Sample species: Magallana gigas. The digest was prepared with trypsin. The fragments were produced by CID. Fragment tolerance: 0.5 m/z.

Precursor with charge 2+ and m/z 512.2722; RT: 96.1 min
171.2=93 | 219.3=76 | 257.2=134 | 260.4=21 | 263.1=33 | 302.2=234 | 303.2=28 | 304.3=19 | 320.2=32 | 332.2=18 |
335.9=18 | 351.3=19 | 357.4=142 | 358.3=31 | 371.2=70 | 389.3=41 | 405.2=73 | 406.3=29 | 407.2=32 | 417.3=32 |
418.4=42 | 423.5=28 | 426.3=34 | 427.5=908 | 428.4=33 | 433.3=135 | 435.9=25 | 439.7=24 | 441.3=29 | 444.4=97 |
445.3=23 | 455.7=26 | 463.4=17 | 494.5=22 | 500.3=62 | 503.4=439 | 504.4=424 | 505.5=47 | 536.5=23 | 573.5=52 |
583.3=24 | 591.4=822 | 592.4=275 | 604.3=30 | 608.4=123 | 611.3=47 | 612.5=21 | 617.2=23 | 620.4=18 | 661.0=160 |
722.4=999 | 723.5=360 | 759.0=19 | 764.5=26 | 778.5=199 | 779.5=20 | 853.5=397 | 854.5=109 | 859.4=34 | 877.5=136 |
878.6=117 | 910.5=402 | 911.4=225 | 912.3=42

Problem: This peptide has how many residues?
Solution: 9 residues.

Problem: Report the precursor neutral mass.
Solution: M = (m/z − 1.00728) × 2 = 1022.530 Da.

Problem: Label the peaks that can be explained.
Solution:
  171.2 b2
  302.2 b3
  389.3 y3-H2O
  405.2 a4
  407.2 y3
  427.5 y7++
  433.3 b4
  455.7 y8++
  503.4 precursor-H2O++
  504.4 y4
  505.5 y4 isotope
  591.4 y5
  592.4 y5 isotope
  617.2 b6
  722.4 y6
  723.5 y6 isotope
  764.5 b7
  853.5 y7
  854.5 y7 isotope
  859.4 b8-H2O
  877.5 b8
  910.5 y8
  911.4 y8 isotope

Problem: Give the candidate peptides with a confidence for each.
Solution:
1. LGMMSPFIK | very strong, 99%

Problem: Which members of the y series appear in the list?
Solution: y3, y4, y5, y6, y7 and y8.

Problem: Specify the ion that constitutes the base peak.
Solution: That's y6 at m/z 722.4, in other words the last 6 residues (MSPFIK), charge 1+.